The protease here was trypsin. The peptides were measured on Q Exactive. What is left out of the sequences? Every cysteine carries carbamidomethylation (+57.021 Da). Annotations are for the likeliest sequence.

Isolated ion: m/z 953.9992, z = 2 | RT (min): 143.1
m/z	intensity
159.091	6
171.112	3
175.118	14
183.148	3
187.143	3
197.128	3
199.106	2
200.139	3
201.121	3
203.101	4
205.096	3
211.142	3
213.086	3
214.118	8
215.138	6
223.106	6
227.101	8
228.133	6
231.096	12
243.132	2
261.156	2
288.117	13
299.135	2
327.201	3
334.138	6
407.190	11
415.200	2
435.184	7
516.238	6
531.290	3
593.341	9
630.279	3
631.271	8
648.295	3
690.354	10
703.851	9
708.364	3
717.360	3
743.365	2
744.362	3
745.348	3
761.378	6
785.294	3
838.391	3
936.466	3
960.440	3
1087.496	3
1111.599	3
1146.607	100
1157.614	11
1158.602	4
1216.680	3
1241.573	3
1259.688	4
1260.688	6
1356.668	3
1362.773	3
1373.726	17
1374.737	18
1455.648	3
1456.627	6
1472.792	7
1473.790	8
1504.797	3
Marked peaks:
  175.12 y1
  593.34 y5
  708.36 y6
  936.47 y8
  1146.61 y10
  1259.69 y11
  1373.73 y12
  1472.79 y13
  231.10 b2
  288.12 b3
  435.18 b4
  648.30 b6
  761.38 b7
  690.35 y6-18
  213.09 b2-18
  516.24 b5-18
  630.28 b6-18
  631.27 b6-17
  743.37 b7-18
  203.10 a2
  407.19 a4
  171.11 int(AV)
  183.15 int(IP-28)
  200.14 int(NI-28)
  205.10 int(GF)
  211.14 int(IP)
  214.12 int(VN)
  228.13 int(NI)
  327.20 int(VNI)
  334.14 int(EGF)
  1374.74 y12 iso1
  1473.79 y13 iso1
Suggested sequence: TEGFVNIPIVEDTFAVR
Confidence in the match: very high, 99%
Modifications: none
Chemical formula: C87H135N21O27
Calculated mass: 1905.9836 Da
Error: +0.1 ppm
Matched intensity: 71%
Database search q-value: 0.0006
Observed mass: 1905.984 Da